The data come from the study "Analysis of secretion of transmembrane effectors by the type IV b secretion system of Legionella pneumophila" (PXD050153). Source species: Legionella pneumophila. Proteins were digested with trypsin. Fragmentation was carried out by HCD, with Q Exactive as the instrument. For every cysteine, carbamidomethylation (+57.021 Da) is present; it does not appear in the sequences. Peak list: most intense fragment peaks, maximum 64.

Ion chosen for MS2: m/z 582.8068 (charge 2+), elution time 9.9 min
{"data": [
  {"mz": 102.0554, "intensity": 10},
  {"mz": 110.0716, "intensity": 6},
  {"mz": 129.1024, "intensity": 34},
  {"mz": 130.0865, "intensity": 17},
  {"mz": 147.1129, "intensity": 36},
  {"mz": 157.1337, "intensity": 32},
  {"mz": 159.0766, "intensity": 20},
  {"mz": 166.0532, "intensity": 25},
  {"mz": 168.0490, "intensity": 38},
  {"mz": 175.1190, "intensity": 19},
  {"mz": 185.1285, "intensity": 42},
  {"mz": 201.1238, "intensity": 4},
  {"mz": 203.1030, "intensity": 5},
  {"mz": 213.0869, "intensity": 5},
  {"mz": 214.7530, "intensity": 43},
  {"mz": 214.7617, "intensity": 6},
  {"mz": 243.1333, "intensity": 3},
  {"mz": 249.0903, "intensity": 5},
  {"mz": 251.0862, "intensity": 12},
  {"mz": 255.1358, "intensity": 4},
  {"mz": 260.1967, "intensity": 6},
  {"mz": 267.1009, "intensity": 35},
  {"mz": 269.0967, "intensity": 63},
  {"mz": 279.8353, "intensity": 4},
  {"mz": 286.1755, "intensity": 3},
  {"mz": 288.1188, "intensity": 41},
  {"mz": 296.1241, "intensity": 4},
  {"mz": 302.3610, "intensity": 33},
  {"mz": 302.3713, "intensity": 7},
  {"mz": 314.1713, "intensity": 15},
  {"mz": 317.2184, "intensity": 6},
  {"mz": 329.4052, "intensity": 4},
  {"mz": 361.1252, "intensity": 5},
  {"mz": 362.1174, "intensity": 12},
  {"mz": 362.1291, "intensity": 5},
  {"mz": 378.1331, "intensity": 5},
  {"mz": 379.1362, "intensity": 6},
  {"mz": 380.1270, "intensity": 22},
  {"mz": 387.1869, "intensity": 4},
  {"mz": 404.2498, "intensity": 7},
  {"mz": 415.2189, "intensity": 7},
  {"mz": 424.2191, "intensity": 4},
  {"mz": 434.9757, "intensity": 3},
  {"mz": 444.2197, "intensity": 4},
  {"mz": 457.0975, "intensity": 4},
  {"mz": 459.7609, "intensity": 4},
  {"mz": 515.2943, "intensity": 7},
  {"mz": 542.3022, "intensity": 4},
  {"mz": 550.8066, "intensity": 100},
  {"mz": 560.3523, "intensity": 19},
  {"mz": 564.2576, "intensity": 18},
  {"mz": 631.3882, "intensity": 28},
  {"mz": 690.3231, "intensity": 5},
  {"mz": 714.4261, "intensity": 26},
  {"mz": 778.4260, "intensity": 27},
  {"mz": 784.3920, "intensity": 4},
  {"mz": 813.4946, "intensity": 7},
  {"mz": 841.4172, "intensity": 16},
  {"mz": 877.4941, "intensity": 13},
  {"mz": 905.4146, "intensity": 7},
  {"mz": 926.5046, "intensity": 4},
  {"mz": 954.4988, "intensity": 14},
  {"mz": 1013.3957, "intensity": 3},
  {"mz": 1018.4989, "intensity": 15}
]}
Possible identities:
#1 TGEVM[Oxidation]ASGLKR	99%
Calculated monoisotopic mass: 1163.5969 Da | Mass error: +1.9 ppm | Explained intensity: 32% | Protein match: Succinate dehydrogenase flavoprotein subunit (sdhA, A0AAN5KTJ4) | Organism: Legionella pneumophila | Order not fixed by the main ion series: T1-G2, S7-K10
Peak identities: 102.0554: imm(E), 159.0766: b2, 175.1190: y1, 288.1188: b3, 387.1869: b4, 550.8066: parent-CH4SO++, 560.3523: y5, 631.3882: y6, 714.4261: y7-CH4SO, 778.4260: y7, 813.4946: y8-CH4SO, 877.4941: y8